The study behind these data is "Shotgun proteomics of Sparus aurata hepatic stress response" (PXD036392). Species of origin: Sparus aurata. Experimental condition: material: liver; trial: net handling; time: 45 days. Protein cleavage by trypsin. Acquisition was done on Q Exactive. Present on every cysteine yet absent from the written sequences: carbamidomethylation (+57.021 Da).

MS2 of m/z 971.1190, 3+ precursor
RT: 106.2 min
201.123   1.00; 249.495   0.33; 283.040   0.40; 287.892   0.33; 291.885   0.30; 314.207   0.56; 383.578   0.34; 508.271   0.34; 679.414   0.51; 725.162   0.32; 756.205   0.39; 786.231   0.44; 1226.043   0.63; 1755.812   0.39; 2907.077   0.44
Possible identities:
- SLLFTGEGESPCCM(+15.99)VDNYRPPQPLK	60%
Observed mass: 2910.335 Da
Fragment assignments:
201.123 b2
314.207 b3
679.414 y6
1226.043 y21^2